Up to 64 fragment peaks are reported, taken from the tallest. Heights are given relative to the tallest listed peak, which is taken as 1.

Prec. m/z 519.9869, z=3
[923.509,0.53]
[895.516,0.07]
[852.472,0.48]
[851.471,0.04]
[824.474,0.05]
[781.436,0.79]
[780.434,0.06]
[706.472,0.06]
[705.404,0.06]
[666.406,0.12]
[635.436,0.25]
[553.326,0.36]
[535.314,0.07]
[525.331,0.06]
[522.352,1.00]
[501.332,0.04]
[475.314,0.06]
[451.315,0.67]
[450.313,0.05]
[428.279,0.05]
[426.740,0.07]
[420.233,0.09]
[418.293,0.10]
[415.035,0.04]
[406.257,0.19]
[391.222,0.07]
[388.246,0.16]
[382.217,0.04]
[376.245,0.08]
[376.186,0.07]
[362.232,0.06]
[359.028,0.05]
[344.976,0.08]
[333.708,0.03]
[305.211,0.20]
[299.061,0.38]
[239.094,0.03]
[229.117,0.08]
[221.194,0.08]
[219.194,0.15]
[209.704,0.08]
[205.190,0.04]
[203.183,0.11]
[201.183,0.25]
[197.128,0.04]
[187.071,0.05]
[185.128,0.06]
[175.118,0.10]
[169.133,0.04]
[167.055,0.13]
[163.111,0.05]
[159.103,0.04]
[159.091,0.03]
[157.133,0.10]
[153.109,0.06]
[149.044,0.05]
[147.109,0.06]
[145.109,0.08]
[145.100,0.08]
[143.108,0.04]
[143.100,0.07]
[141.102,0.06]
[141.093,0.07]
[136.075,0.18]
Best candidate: (itraq8)-TFLDAAIAK(itraq8), probability 99%
PTMs: an iTRAQ 8-plex tag on the N-terminus and an iTRAQ 8-plex tag on K9 | Formula: C58[13C]14H120N16[15N]2O19 | Calculated mass: 1556.9388 Da | Matched intensity: 60% | Bond coverage: 8 of 8 | Order not fixed by the main ion series: none
Matched peaks: 451.32 y1 | 522.35 y2 | 635.44 y3 | 706.47 y4 | 406.26 b1 | 553.33 b2 | 666.41 b3 | 781.44 b4 | 852.47 b5 | 923.51 b6 | 535.31 b2-H2O | 525.33 a2 | 824.47 a5 | 895.52 a6 | 157.13 internal AI-CO | 185.13 internal AI | 187.07 internal DA | 229.12 internal LD | 376.19 internal FLD | 305.21 tag ion

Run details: Organism: Triticum aestivum. Digestion protease: trypsin. Recorded on Q Exactive HF.